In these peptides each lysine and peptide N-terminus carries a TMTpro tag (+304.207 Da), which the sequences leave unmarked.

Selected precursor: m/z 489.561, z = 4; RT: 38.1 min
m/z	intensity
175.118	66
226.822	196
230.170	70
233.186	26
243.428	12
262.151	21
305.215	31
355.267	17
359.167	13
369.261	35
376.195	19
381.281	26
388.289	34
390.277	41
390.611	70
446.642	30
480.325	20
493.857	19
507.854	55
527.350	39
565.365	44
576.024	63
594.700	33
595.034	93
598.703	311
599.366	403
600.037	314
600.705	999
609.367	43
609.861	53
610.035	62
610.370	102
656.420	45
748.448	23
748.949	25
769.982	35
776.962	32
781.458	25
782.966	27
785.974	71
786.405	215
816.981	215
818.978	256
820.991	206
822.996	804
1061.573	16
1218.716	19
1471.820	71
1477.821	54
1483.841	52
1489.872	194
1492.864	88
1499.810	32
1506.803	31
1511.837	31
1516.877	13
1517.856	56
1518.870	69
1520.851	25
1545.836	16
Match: KKPAEINSR - 90%
Calculated monoisotopic mass: 1954.2145 Da | Matched intensity: 11% | Backbone bonds with an ion: 6 of 8 | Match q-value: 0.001 | Precursor neutral mass: 1954.215 Da
Marked peaks: 175.118 [y1], 262.151 [y2], 305.215 [intact tag], 359.167 [y3-NH3], 369.261 [b1^2], 376.195 [y3], 390.611 [b2^3], 446.642 [b4^3], 527.350 [b6^3], 565.365 [b7^3], 609.861 [y8^2], 786.405 [y7], 1218.716 [y8]

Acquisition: The digest was prepared with trypsin. Instrument used: Orbitrap Fusion Lumos.